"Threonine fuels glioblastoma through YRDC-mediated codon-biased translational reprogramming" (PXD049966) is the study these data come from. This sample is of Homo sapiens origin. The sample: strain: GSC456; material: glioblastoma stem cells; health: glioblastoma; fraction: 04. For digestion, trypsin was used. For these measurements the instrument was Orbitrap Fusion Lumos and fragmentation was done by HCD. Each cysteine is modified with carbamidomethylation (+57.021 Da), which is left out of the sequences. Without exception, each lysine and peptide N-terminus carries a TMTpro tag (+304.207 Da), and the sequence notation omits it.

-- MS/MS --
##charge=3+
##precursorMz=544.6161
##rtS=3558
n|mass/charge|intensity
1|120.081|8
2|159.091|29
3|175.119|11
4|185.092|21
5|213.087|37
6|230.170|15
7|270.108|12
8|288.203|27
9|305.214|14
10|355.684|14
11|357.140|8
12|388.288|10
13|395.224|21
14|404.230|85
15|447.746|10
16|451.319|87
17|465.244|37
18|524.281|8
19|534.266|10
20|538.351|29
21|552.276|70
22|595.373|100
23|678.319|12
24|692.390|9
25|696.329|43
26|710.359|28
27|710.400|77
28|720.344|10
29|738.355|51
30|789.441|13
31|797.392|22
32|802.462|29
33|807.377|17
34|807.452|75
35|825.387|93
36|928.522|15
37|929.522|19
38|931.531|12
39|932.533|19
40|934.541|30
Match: CSWSPDGSK (prob. 0.99)
PTMs: only the fixed ones
Elemental formula: C58[13C]14H112N14[15N]4O22S
Monoisotopic mass: 1630.8270 Da
Share of listed intensity explained: 79%
Bond coverage: 8 of 8
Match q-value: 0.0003
Protein: U5 small nuclear ribonucleoprotein 40 kDa protein (SNRNP40, Q96DI7)
Position in protein: 291-299
Species: Homo sapiens
Observed mass: 1630.826 Da
Residues whose order the peaks leave open: none
Matched peaks: 451.319 -> y1+, 538.351 -> y2+, 595.373 -> y3+, 710.400 -> y4+, 807.452 -> y5+, 404.230 -> y5++, 447.746 -> y6++, 465.244 -> b1+, 552.276 -> b2+, 738.355 -> b3+, 825.387 -> b4+, 692.390 -> y4-H2O+, 789.441 -> y5-H2O+, 395.224 -> y5-H2O++, 534.266 -> b2-H2O+, 720.344 -> b3-H2O+, 807.377 -> b4-H2O+, 524.281 -> a2+, 710.359 -> a3+, 797.392 -> a4+, 185.092 -> int(SP), 213.087 -> int(PD), 270.108 -> int(PDG), 357.140 -> int(SPDG), 159.091 -> W immonium, 305.214 -> whole tag